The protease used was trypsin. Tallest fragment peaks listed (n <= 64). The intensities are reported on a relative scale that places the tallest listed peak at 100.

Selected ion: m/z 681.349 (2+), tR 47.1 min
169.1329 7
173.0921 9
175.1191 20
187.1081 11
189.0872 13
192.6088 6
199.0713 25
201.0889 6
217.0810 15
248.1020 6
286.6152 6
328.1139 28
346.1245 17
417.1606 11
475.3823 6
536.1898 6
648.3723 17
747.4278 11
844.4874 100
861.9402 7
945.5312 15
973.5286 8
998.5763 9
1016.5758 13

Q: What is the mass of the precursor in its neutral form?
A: By the relation M = (m/z − 1.00728) × 2, M is 1360.683 Da.

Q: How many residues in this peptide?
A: The peptide has 13 residues.

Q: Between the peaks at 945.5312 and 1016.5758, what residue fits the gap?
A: Spacing 71.0446 -> alanine (A), residue mass 71.0371.

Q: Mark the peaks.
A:
y1: 175.1191
y6: 648.3723
y7: 747.4278
y8: 844.4874
y9: 945.5312
y10: 1016.5758
b2: 217.0810
b3: 346.1245
b4: 417.1606
y10-H2O: 998.5763
b2-H2O: 199.0713
b3-H2O: 328.1139
a2: 189.0872
int(AT): 173.0921
int(VS): 187.1081
int(EA): 201.0889

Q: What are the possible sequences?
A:
- DTEATPVSTTALR (0.99)

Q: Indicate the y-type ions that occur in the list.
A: y1, y6, y7, y8, y9 and y10.